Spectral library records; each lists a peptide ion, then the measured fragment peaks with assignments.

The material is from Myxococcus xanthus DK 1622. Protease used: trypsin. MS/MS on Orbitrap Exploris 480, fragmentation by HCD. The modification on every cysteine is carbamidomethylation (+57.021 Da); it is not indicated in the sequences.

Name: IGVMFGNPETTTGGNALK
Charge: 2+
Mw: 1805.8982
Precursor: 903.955
data:
  251.121: 6  # int. MF-CO
  260.197: 3  # y2
  270.181: 27  # b3
  279.117: 5  # int. MF
  288.138: 7  # int. GVM
  319.140: 4  # int. FGN
  325.224: 6
  331.233: 3  # y3
  336.137: 2  # int. MFG
  358.212: 5
  372.229: 5
  373.228: 6  # a4
  401.222: 6  # b4
  407.211: 2
  417.251: 4
  435.207: 6  # int. GVMF
  449.223: 4
  450.173: 5
  453.217: 3
  489.252: 6
  492.229: 3
  502.300: 3  # y5
  503.269: 3
  520.299: 5  # a5
  544.784: 7  # y11^2+
  547.255: 3
  548.293: 4  # b5
  555.258: 3
  559.319: 10  # y6
  560.307: 3
  571.292: 3
  577.320: 3  # a6
  589.233: 2
  603.265: 3
  605.313: 4  # b6
  617.349: 4
  657.320: 2
  660.363: 9  # y7
  674.332: 9
  701.350: 2  # b7-H2O
  702.328: 13  # b7-NH3
  703.848: 3  # y14^2+
  719.354: 7  # b7
  732.377: 4
  761.417: 10  # y8
  762.411: 3
  769.374: 4  # y15^2+
  769.865: 5
  829.377: 3
  862.464: 11  # y9
  876.471: 4
  886.450: 8
  894.967: 3
  895.457: 4
  942.458: 2
  991.507: 6  # y10
  1070.540: 4  # y11-H2O
  1071.538: 5  # y11-NH3
  1088.558: 100  # y11
  1202.604: 16  # y12
  1204.621: 2
  1259.624: 41  # y13
  1406.694: 27  # y14
  1537.733: 7  # y15
Confidence: near certain, 99%

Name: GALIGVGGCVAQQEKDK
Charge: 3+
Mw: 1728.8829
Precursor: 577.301
data:
  272.172: 7
  281.051: 7
  285.008: 8
  299.065: 7
  311.172: 9
  319.828: 7
  343.198: 9
  345.657: 7
  350.173: 21
  352.180: 9
  355.071: 47
  356.069: 8
  359.203: 9
  377.228: 16
  390.232: 7  # y3
  430.702: 11
  476.755: 27
  478.227: 9
  491.717: 7
  509.614: 42
  525.282: 6
  535.203: 12
  555.267: 6
  557.304: 10
  560.280: 11
  567.787: 34
  580.292: 8
  610.290: 41  # y11^2+
  628.342: 13
  635.354: 7
  635.850: 16
  642.338: 21
  643.324: 6
  648.316: 7
  654.333: 8
  659.827: 16  # y12^2+
  671.340: 7
  688.336: 100  # y13^2+
  690.306: 49
  715.387: 15
  743.372: 18
  744.878: 36  # y14^2+
  763.340: 7
  763.917: 48
  767.402: 8  # b9-H2O
  771.410: 6
  774.388: 12
  775.397: 12  # y6
  784.407: 7
  803.383: 11
  808.379: 15
  809.371: 17
  810.385: 7
  838.460: 9
  846.435: 26  # y7
  856.451: 16
  860.393: 14
  922.455: 18
  945.495: 7  # y8
  952.476: 15
  966.456: 13
  967.471: 8
  969.532: 13
  1219.567: 10  # y11
Confidence: near certain, 99%